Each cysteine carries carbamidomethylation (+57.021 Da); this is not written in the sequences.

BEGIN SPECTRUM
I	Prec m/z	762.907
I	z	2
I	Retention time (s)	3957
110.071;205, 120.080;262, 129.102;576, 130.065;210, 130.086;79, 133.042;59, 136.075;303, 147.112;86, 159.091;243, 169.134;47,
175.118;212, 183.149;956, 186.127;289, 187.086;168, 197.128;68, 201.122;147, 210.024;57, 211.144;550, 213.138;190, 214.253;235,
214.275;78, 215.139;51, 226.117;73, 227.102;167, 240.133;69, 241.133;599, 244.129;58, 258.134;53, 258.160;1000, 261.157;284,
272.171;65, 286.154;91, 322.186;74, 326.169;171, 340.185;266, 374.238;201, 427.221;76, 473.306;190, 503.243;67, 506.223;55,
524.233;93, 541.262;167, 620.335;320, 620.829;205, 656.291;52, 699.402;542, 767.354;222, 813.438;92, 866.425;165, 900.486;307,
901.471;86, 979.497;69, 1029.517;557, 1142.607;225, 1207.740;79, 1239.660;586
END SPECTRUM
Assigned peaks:
a2 258.160
y11 1239.660
y1-H2O 129.102
y9 1029.517
y6 699.402
y11(2+) 620.335
y8 900.486
y2 261.157
internal-PLE 340.185
imm W 159.091
y10 1142.607
y3 374.238
y4 473.306
internal-PEV 326.169
internal-PLESN 541.262
y7 813.438
b2 286.154
y1 147.112
y1-NH3 130.086
y2-NH3 244.129
Peptide candidates:
  WVPLESNPEVLNK (confidence 0.99)
Modified residues: none; Molecular formula: C70H109N17O21; Explained intensity: 49%; Source protein: Ubiquitin carboxyl-terminal hydrolase (DPMN_104498, A0A9D4HD88); Position in protein: 9-21; Organism: Dreissena polymorpha; Neutral mass: 1523.799 Da; Order not shown by the fragments: W1-V2, P8-E9

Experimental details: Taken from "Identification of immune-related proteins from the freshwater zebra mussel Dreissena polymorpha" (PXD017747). The sample was prepared from Dreissena polymorpha. enzyme=trypsin. For these measurements the instrument was Q Exactive HF.